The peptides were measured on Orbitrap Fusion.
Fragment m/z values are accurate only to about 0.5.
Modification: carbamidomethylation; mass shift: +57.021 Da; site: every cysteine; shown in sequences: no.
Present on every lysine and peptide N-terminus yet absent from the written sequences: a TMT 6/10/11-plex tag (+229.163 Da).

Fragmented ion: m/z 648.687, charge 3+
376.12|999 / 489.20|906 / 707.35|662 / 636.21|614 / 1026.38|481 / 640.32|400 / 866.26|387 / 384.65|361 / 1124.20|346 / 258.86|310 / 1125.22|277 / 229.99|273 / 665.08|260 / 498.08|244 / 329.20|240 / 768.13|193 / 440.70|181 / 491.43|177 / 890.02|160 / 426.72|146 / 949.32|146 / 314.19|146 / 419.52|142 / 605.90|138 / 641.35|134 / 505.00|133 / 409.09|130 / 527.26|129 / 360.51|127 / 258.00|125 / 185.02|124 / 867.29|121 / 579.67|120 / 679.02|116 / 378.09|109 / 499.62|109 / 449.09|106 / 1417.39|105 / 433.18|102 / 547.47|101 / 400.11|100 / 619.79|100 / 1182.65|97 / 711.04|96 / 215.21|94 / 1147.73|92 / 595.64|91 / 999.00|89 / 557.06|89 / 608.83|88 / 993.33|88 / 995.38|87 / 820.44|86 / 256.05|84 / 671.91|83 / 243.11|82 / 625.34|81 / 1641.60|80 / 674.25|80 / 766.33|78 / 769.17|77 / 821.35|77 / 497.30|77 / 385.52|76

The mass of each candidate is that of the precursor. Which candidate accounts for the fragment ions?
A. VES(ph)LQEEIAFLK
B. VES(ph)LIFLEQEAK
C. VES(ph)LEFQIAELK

VES(ph)LQEEIAFLK (A). b and y ions with a match: 11 for A, 5 for B and 5 for C.

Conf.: very high, 99%
Peak labels: b1 = 329.20, y1 = 376.12, b6-H3PO4++ = 449.09, y2 = 489.20, b6++ = 498.08, b3-H3PO4 = 527.26, b9-H3PO4++ = 605.90, b8++ = 619.79, b3 = 625.34, y3 = 636.21, b4-H3PO4 = 640.32, b4-H3PO4 iso1 = 641.35, y4 = 707.35, y5 = 820.44, b5 = 866.26, b5 iso1 = 867.29, y6 = 949.32, b6 = 995.38, b7-H3PO4 = 1026.38, b7 = 1124.20, b7 iso1 = 1125.22